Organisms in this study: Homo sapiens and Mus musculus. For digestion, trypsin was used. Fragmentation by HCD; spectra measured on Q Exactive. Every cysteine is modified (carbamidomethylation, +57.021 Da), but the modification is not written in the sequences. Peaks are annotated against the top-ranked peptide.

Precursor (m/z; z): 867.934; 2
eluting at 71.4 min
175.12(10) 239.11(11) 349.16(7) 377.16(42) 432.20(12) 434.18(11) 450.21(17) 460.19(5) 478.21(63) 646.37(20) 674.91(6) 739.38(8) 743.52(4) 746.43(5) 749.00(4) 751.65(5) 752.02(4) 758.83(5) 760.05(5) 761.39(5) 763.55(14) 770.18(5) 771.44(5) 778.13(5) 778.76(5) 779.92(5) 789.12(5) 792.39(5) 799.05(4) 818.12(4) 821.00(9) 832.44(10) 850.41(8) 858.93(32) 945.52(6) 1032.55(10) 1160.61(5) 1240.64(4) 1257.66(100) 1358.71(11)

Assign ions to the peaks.
ion	m/z
y1 +R	175.12
y5	646.37
y6 +D	761.39
y7 +A	832.44
y8 +L	945.52
y9 +S	1032.55
y10 +Q	1160.61
y11 +P	1257.66
y12 +T	1358.71
b3 +(pyro)-QQH	377.16
b4 +T	478.21
y11-NH3	1240.64
y13-H2O++	739.38
b4-H2O	460.19
a3	349.16
a4	450.21
precursor-H2O++	858.93
internal-HT	239.11

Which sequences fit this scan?
  (pyro)-QQHTPQSLADATWIR (very high)

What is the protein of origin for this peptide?
Myosin phosphatase Rho-interacting protein (Mprip, Q5SWZ5, Mus musculus), residues 1497 to 1511.

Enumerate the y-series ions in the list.
y1, y5, y6, y7, y8, y9, y10, y11 and y12.